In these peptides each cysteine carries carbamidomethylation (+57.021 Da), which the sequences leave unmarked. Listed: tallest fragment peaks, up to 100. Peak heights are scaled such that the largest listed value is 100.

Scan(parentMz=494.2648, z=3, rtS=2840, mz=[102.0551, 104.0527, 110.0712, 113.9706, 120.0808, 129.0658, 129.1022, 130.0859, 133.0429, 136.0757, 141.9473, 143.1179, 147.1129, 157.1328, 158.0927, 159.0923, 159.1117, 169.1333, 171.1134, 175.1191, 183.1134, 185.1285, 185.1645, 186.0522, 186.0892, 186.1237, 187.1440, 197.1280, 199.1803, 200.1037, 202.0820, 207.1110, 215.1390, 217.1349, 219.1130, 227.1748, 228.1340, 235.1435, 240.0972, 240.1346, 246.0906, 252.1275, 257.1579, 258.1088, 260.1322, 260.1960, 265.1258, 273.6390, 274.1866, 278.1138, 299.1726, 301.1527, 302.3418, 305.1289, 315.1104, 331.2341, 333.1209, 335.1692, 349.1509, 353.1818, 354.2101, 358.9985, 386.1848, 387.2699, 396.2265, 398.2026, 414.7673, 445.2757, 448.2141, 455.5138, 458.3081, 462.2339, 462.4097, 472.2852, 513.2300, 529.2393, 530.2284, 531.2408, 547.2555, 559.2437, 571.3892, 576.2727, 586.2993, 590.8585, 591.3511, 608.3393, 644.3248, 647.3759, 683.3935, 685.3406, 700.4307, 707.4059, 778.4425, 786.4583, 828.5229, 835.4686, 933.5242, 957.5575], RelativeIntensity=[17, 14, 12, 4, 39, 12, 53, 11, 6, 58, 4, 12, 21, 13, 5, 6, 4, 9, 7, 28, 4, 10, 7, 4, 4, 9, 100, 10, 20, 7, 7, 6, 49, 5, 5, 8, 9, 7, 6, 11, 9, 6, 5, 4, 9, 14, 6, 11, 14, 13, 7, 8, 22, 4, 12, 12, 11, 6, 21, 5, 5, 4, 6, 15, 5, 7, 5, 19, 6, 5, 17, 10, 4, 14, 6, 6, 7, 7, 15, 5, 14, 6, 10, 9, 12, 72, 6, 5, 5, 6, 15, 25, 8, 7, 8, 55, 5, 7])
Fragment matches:
- 147.1129: y1
- 260.1960: y2
- 331.2341: y3
- 445.2757: y4
- 608.3393: y5
- 707.4059: y6
- 354.2101: y6++
- 778.4425: y7
- 835.4686: y8
- 215.1390: b2
- 547.2555: b5
- 129.1022: y1-H2O
- 130.0859: y1-NH3
- 197.1280: b2-H2O
- 529.2393: b5-H2O
- 530.2284: b5-NH3
- 685.3406: b7-H2O
- 187.1440: a2
- 228.1340: int. VGA
- 299.1726: int. NAL
- 301.1527: int. NSV
- 315.1104: int. MNS-H2O
- 333.1209: int. MNS
- 349.1509: int. YNA
- 462.2339: int. YNAL
- 104.0527: imm. M
- 136.0757: imm. Y
Suggested sequence: TLMNSVGAVYNALK
Confidence: near certain
PTMs: none
Mass error: -2.0 ppm
Protein match: Small ribosomal subunit protein uS5 (QR46_1976, A0A132NV98)
Position in protein: 215-228
Organism: Giardia duodenalis
Precursor neutral mass: 1479.773 Da
Stretches of unproven order: T1-L2, M3-S5

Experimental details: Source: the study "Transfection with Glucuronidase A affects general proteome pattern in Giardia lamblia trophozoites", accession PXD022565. The sample was taken from Giardia duodenalis assemblage B. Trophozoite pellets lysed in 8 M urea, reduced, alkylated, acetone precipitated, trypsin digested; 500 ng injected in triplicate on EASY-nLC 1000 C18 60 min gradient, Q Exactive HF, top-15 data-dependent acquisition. Sample details: strain: WBC6; material: trophozoites; genotype: wild type (untransfected); medium: modified TYI-S-33. The proteins were cleaved with trypsin. Peptides were fragmented with HCD and the spectra were recorded on Q Exactive HF.